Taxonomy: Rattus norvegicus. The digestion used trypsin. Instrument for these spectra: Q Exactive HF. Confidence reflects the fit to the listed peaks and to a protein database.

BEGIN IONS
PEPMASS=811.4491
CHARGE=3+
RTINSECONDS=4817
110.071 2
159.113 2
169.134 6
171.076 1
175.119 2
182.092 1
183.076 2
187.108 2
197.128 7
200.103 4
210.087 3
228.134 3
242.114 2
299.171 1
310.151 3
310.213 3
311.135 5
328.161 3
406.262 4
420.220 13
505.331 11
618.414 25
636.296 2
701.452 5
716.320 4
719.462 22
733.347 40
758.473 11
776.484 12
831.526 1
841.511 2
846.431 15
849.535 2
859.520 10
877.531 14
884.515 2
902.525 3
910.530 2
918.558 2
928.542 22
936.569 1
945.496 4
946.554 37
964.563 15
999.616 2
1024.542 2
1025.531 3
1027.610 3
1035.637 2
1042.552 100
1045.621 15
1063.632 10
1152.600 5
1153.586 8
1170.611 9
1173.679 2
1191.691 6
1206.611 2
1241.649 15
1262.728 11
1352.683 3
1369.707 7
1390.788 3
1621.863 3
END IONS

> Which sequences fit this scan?
(tmtpro)-TVLTGTSVQAQPVLPTDSASR (near certain, 99%)

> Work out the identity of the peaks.
y10 (1042.55) | y7 (733.35) | b7-H2O (946.55) | b3 (618.41) | b4 (719.46) | y8 (846.43) | y12 (1241.65) | b8-H2O (1045.62) | b7 (964.56) | b6 (877.53) | y4 (420.22) | b5 (776.48) | b5-H2O (758.47) | b10 (1262.73) | b2 (505.33) | b6-H2O (859.52) | b8 (1063.63) | y11 (1170.61) | y11-NH3 (1153.59) | int. PV (197.13) | y13 (1369.71) | b9 (1191.69) | int. PV-CO (169.13) | b4-H2O (701.45) | y11-H2O (1152.60) | b1 (406.26) | int. QA (200.10) | y7-NH3 (716.32) | y9 (945.50) | b11 (1390.79) | int. PVL (310.21) | int. VQ (228.13) | int. QAQ (328.16) | y10-NH3 (1025.53) | y13-NH3 (1352.68) | int. SV-CO (159.11) | y1 (175.12) | int. SV (187.11) | a8 (1035.64) | b9-H2O (1173.68) | a6 (849.54) | y10-H2O (1024.54) | y6 (636.30) | a7 (936.57) | int. VQA (299.17)

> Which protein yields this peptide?
Brevican core protein (Bcan, P55068), residues 594 to 614.